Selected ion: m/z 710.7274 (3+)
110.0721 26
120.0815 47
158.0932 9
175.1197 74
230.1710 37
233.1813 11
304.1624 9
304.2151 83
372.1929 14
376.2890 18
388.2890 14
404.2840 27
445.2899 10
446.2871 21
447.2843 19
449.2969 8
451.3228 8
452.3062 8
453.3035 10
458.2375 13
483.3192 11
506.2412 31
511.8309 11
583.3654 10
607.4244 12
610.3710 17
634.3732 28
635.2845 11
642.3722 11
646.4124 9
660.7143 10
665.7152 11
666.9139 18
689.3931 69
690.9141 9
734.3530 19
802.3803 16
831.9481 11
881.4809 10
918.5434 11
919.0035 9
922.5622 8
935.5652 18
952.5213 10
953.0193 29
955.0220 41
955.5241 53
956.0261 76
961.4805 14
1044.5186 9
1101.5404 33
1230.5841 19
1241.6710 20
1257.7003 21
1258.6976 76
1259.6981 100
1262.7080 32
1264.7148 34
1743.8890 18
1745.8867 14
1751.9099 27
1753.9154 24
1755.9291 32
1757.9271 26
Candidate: (tmtpro)-VK(tmtpro)EGM(ox)NIVEAMER
Confidence: 0.99
Modified residues: a TMTpro tag on the N-terminus, a TMTpro tag on K2 and oxidation on M5; Molecular formula: C78[13C]14H158N20[15N]4O28S2; Mass error: +6.3 ppm; Bond coverage: 10 of 12; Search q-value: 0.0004; Protein's organism: Mus musculus; Measured neutral mass: 2129.160 Da; Stretches of unproven order: K2-E3, A10-M11
Peak labels:
110.0721 26 n/a
120.0815 47 n/a
158.0932 9 y1-NH3
175.1197 74 y1
230.1710 37 n/a
233.1813 11 n/a
304.1624 9 y2
304.2151 83 n/a
372.1929 14 n/a
376.2890 18 a1
388.2890 14 n/a
404.2840 27 b1
445.2899 10 n/a
446.2871 21 n/a
447.2843 19 n/a
449.2969 8 n/a
451.3228 8 n/a
452.3062 8 n/a
453.3035 10 n/a
458.2375 13 n/a
483.3192 11 b3 2+
506.2412 31 y4
511.8309 11 b4 2+
583.3654 10 n/a
607.4244 12 n/a
610.3710 17 n/a
634.3732 28 n/a
635.2845 11 y5
642.3722 11 b6 2+
646.4124 9 n/a
660.7143 10 n/a
665.7152 11 n/a
666.9139 18 n/a
689.3931 69 p-CH4SO 3+
690.9141 9 n/a
734.3530 19 y6
802.3803 16 n/a
831.9481 11 n/a
881.4809 10 n/a
918.5434 11 n/a
919.0035 9 n/a
922.5622 8 n/a
935.5652 18 n/a
952.5213 10 n/a
953.0193 29 n/a
955.0220 41 n/a
955.5241 53 n/a
956.0261 76 n/a
961.4805 14 y8
1044.5186 9 y9-CH4SO
1101.5404 33 y10-CH4SO
1230.5841 19 y11-CH4SO
1241.6710 20 n/a
1257.7003 21 n/a
1258.6976 76 n/a
1259.6981 100 n/a
1262.7080 32 n/a
1264.7148 34 n/a
1743.8890 18 n/a
1745.8867 14 n/a
1751.9099 27 n/a
1753.9154 24 n/a
1755.9291 32 n/a
1757.9271 26 n/a

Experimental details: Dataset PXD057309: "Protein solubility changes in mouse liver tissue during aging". Species: Mus musculus. Sample details: run type: fraction series; material: liver; fraction: 48. Enzyme: trypsin. MS instrument: Orbitrap Exploris 480 | fragmentation: HCD.